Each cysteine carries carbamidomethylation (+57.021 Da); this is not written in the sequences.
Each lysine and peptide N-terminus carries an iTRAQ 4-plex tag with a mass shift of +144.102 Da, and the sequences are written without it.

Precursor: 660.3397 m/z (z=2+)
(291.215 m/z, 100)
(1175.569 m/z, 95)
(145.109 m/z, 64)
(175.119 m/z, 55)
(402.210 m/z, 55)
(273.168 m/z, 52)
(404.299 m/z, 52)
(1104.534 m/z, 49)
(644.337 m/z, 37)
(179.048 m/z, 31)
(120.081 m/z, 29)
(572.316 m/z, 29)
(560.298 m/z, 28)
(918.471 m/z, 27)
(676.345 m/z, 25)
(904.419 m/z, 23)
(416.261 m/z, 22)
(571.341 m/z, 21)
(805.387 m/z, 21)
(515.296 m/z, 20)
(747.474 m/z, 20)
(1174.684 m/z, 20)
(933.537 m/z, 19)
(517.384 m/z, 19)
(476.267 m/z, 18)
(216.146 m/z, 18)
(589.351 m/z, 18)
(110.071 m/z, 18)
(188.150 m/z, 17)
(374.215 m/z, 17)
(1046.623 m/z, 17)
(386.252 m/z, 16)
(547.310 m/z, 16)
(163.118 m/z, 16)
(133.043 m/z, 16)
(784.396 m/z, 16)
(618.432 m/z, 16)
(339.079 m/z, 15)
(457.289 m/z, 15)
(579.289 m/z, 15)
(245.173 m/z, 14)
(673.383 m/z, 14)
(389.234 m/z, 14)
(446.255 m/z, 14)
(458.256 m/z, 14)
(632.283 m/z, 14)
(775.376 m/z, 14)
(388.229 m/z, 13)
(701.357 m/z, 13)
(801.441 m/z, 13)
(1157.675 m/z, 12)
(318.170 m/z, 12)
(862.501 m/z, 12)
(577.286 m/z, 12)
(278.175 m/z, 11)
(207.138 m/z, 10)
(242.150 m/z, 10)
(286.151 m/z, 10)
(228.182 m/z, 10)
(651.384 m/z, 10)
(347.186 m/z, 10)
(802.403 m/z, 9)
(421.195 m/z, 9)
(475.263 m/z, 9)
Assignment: AGEIEMELQR
Posterior probability: 0.99
Other contenders: none found
Molecular formula: C52[13C]3H94N15[15N]O19S
Monoisotopic mass: 1318.6673 Da
Error: -1.8 ppm
Explained intensity: 37%
Backbone bonds with an ion: 8 of 9
From protein: Alanine aminotransferase 2 (Gpt2, Q8BGT5)
Protein's organism: Mus musculus
Measured neutral mass: 1318.665 Da
Matched peaks: 145.109 -> tag ion, 175.119 -> y1, 402.210 -> b3, 273.168 -> b2, 1104.534 -> y9, 644.337 -> b5, 918.471 -> y7, 676.345 -> y5, 904.419 -> b7, 416.261 -> y3, 805.387 -> y6, 515.296 -> b4, 216.146 -> b1, 188.150 -> a1, 374.215 -> a3, 245.173 -> a2, 775.376 -> b6, 286.151 -> y2-NH3

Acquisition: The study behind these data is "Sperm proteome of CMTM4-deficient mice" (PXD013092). Sample: Mus musculus. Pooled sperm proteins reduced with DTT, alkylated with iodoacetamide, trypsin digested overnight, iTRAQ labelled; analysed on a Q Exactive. Recorded for this sample: material: sperm; itraq mix: Cmtm4 knockout and wild type. The protease used was trypsin. The instrument was Q Exactive.